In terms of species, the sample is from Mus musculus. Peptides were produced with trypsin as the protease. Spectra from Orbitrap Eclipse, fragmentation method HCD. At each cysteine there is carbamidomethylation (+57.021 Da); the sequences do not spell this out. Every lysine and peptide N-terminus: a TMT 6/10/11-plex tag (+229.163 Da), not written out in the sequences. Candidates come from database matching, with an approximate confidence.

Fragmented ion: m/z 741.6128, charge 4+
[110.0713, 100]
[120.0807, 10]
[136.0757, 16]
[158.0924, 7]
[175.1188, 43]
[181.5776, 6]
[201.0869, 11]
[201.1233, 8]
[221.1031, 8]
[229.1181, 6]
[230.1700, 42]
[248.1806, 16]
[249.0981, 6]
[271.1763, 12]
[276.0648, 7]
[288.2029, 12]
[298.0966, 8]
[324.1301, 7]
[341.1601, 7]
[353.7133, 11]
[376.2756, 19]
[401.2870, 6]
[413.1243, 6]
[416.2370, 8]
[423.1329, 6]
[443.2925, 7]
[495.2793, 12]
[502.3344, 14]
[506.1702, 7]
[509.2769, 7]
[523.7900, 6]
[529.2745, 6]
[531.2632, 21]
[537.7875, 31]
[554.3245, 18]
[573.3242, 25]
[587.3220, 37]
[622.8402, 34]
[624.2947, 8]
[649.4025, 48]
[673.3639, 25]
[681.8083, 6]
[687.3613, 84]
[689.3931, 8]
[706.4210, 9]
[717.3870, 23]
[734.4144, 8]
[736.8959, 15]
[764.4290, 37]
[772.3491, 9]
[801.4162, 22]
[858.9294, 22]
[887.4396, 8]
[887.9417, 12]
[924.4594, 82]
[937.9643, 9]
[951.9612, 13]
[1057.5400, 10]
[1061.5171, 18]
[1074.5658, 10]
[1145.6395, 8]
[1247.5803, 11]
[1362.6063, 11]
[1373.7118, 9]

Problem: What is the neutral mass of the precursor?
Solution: Neutral mass: 2962.422 Da; formula: (m/z − 1.00728) × 4.

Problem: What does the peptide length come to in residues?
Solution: 23 residues long.

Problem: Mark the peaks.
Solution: y1 = 175.1188 | y2 = 288.2029 | y3 = 401.2870 | y4 = 502.3344 | y5 = 649.4025 | y6 = 764.4290 | y7 = 924.4594 | y8 = 1061.5171 | y8++ = 531.2632 | y10 = 1247.5803 | y10++ = 624.2947 | y11 = 1362.6063 | y11++ = 681.8083 | b2 = 443.2925 | b4 = 734.4144 | b5++ = 416.2370 | b6++ = 509.2769 | b7 = 1074.5658 | b7++ = 537.7875 | b8++ = 587.3220 | b9++ = 622.8402 | b10 = 1373.7118 | b10++ = 687.3613 | b11++ = 736.8959 | b12++ = 801.4162 | b13++ = 858.9294 | b14++ = 887.4396 | b15++ = 951.9612 | b18+++ = 772.3491 | y1-NH3 = 158.0924 | y2-NH3 = 271.1763 | b3-NH3 = 554.3245 | b4-NH3 = 717.3870 | b7-NH3 = 1057.5400 | b7-NH3++ = 529.2745 | a4 = 706.4210 | AE internal = 201.0869 | EV-CO internal = 201.1233 | EV internal = 229.1181 | CD internal = 276.0648 | HC internal = 298.0966 | GEH internal = 324.1301 | PWG internal = 341.1601 | HCD internal = 413.1243 | CDF internal = 423.1329 | imm(H) = 110.0713 | imm(F) = 120.0807 | imm(Y) = 136.0757 | intact tag = 230.1700 | b14++ iso1 = 887.9417

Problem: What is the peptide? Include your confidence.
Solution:
  GRQYPWGVAEVEN[Deamidated]GEHCDFTILR	0.99

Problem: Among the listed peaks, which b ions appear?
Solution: b2, b4, b5, b6, b7, b8, b9, b10, b11, b12, b13, b14, b15 and b18.

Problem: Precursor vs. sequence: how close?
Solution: Taking 741.6131 as the calculated m/z, the error equals -0.5 ppm.

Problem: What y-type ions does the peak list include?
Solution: y1, y2, y3, y4, y5, y6, y7, y8, y10 and y11.

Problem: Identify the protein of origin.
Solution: Septin-7 (Septin7, O55131), residues 263 to 285.